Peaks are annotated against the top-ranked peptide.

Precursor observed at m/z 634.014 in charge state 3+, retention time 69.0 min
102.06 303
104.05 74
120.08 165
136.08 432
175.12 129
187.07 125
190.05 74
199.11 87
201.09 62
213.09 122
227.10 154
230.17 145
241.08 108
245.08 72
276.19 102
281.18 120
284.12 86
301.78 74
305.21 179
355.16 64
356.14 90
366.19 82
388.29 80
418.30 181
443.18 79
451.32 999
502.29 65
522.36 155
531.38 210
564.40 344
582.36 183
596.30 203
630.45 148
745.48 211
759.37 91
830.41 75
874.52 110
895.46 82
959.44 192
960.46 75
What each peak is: 451.32 y1, 582.36 y2, 418.30 b1, 531.38 b2, 630.45 b3, 745.48 b4, 874.52 b5, 102.06 immonium E, 104.05 immonium M, 305.21 intact tag
Top hit: [TMTpro]-LLVDEEGEEMK[TMTpro]
Confidence in the match: secure, 99%
Modifications: a TMTpro tag on the N-terminus and a TMTpro tag on K11; Theoretical neutral mass: 1899.0156 Da; Intensity explained: 41%; Bond coverage: 7 of 10; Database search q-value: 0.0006; Taxon: Arabidopsis thaliana

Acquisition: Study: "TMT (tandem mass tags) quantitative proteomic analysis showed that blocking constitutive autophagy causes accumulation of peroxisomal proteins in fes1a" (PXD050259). The origin of the sample is Arabidopsis thaliana. Sample conditions: material: seedlings; medium: MS solid medium. The peptides come from proteins digested with trypsin. Instrument = Q Exactive HF; fragmentation = HCD.